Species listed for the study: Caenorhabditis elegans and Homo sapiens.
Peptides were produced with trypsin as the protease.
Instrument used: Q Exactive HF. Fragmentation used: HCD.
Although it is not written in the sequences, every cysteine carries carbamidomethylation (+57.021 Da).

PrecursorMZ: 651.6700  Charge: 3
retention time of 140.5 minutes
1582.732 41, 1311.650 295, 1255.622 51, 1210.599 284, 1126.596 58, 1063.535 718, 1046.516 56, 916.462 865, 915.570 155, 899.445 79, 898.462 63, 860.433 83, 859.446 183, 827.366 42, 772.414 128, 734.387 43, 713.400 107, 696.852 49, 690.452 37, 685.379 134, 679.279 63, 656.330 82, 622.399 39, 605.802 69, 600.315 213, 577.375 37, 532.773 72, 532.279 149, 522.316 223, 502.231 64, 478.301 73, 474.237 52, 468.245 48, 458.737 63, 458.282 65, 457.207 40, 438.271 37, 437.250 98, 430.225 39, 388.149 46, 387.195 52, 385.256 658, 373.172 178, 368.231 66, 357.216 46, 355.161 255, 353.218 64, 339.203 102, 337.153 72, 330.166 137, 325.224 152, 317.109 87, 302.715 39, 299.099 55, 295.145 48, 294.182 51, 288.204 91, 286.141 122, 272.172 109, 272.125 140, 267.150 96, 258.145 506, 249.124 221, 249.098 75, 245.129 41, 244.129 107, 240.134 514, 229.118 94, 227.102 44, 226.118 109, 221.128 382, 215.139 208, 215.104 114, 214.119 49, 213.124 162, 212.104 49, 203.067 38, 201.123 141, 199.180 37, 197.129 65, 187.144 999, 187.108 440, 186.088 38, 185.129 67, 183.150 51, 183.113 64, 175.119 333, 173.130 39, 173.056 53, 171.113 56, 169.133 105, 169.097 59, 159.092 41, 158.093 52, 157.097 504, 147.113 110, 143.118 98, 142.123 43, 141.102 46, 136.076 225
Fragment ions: 175.119 y1, 288.204 y2, 385.256 y3, 522.316 y4, 685.379 y5, 772.414 y6, 859.446 y7, 430.225 y7^2+, 916.462 y8, 458.737 y8^2+, 1063.535 y9, 1210.599 y10, 605.802 y10^2+, 1311.650 y11, 656.330 y11^2+, 157.097 b2, 258.145 b3, 158.093 y1-NH3, 368.231 y3-NH3, 898.462 y8-H2O, 899.445 y8-NH3, 1046.516 y9-NH3, 696.852 y12-H2O^2+, 240.134 b3-H2O, 353.218 b4-H2O, 468.245 b5-H2O, 173.056 int DG, 173.130 int VT-CO, 183.113 int VT-H2O, 187.144 int TI-CO, 197.129 int TI-H2O, 201.123 int VT, 215.139 int TI, 221.128 int TF-CO, 229.118 int ID, 249.124 int TF, 267.150 int FF-CO, 272.125 int DGV, 286.141 int IDG, 295.145 int FF, 330.166 int TID, 373.172 int DGVT, 136.076 Imm-Y
Possible peptides:
1) GVTIDGVTFFGSSYHPLR, very strong, 99%
PTMs: none; Formula: C90H133N23O26; Calculated mass: 1951.9792 Da; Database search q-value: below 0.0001; Order not shown by the fragments: G1-V2, I4-V7